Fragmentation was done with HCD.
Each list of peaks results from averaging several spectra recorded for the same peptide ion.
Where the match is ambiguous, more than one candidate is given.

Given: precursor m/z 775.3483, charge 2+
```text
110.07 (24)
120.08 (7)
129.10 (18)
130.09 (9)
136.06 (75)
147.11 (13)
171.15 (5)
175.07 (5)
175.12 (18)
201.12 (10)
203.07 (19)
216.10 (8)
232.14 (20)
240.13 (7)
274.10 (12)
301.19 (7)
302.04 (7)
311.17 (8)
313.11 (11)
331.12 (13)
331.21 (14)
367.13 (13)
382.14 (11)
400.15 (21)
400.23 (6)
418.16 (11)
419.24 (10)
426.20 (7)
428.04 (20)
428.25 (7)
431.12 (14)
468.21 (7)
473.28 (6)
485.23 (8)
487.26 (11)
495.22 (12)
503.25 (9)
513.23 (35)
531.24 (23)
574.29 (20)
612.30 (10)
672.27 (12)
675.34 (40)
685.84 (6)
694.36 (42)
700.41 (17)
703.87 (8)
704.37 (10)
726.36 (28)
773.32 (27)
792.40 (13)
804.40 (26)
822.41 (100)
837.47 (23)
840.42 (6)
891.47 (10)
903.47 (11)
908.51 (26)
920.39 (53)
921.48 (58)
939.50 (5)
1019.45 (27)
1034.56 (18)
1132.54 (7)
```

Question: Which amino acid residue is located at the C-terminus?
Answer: It is arginine (R).

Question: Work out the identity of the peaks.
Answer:
mz,ion
175.12,y1 +R
232.14,y2 +G
331.21,y3 +V
672.27,y6 +SSS(+79.97)
773.32,y7 +T
920.39,y8 +F
1019.45,y9 +V
1132.54,y10 +L
203.07,b2 +SD
274.10,b3 +A
331.12,b4 +G
418.16,b5 +S
531.24,b6 +L
400.23,y4-H3PO4
487.26,y5-H3PO4
574.29,y6-H3PO4
675.34,y7-H3PO4
822.41,y8-H3PO4
921.48,y9-H3PO4
1034.56,y10-H3PO4
313.11,b4-H2O
400.15,b5-H2O
513.23,b6-H2O
612.30,b7-H2O
175.07,a2
503.25,a6
726.36,parent-H3PO4(2+)
201.12,SL internal
216.10,AGS internal
120.08,Imm-F

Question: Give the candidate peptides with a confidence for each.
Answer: SDAGSLVFTSSS(+79.97)VGR [0.90]; else SDAGSLVFTSS(+79.97)SVGR [0.05]

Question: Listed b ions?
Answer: b2, b3, b4, b5 and b6.